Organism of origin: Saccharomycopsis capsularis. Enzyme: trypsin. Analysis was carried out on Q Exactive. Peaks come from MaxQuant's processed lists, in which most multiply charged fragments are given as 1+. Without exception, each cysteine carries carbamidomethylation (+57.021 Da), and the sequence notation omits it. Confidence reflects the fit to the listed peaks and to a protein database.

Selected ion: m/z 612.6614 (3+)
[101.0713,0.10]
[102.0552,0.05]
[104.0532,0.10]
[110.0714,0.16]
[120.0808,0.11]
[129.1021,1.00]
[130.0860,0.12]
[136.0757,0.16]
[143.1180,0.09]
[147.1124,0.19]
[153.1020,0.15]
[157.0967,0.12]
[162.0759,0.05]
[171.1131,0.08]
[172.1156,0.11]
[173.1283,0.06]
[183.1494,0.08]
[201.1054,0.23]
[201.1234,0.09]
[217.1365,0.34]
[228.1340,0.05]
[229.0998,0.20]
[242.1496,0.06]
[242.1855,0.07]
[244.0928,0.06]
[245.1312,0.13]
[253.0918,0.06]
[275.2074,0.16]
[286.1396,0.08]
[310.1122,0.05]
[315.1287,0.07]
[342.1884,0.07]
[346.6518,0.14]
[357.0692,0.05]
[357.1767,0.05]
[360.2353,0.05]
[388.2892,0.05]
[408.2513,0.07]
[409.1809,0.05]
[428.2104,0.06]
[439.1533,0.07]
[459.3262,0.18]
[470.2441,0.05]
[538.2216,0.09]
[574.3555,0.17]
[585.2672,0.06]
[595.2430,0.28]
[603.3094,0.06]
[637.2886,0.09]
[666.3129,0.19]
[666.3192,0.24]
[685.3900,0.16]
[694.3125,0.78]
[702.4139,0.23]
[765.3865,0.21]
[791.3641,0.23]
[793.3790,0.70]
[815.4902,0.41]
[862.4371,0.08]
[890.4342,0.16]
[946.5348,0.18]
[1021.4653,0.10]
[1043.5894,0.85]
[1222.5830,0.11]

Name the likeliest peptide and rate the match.
GVEGHDVVPMLQKALDK - near certain

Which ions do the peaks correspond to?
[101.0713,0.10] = Imm-Q
[102.0552,0.05] = Imm-E
[104.0532,0.10] = Imm-M
[110.0714,0.16] = Imm-H
[120.0808,0.11] = ?
[129.1021,1.00] = a(2)
[130.0860,0.12] = y(1)-NH3
[136.0757,0.16] = ?
[143.1180,0.09] = ?
[147.1124,0.19] = y(1)
[153.1020,0.15] = ?
[157.0967,0.12] = b(2)
[162.0759,0.05] = ?
[171.1131,0.08] = ?
[172.1156,0.11] = ?
[173.1283,0.06] = ?
[183.1494,0.08] = ?
[201.1054,0.23] = int. PM-CO
[201.1234,0.09] = ?
[217.1365,0.34] = int. ML-CO
[228.1340,0.05] = ?
[229.0998,0.20] = int. PM
[242.1496,0.06] = int. LQ
[242.1855,0.07] = ?
[244.0928,0.06] = ?
[245.1312,0.13] = int. ML
[253.0918,0.06] = int. HD
[275.2074,0.16] = ?
[286.1396,0.08] = b(3)
[310.1122,0.05] = int. GHD
[315.1287,0.07] = ?
[342.1884,0.07] = ?
[346.6518,0.14] = ?
[357.0692,0.05] = ?
[357.1767,0.05] = ?
[360.2353,0.05] = ?
[388.2892,0.05] = ?
[408.2513,0.07] = y(7)^2+
[409.1809,0.05] = int. GHDV
[428.2104,0.06] = ?
[439.1533,0.07] = int. EGHD
[459.3262,0.18] = ?
[470.2441,0.05] = int. PMLQ
[538.2216,0.09] = ?
[574.3555,0.17] = y(5)
[585.2672,0.06] = ?
[595.2430,0.28] = b(6)
[603.3094,0.06] = ?
[637.2886,0.09] = ?
[666.3129,0.19] = ?
[666.3192,0.24] = a(7)
[685.3900,0.16] = y(6)-NH3
[694.3125,0.78] = b(7)
[702.4139,0.23] = y(6)
[765.3865,0.21] = a(8)
[791.3641,0.23] = ?
[793.3790,0.70] = b(8)
[815.4902,0.41] = y(7)
[862.4371,0.08] = a(9)
[890.4342,0.16] = b(9)
[946.5348,0.18] = y(8)
[1021.4653,0.10] = b(10)
[1043.5894,0.85] = y(9)
[1222.5830,0.11] = ?

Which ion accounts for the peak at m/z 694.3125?
The signal at m/z 694.3125 corresponds to b(7), namely the first 7 residues (GVEGHDV), charge 1+.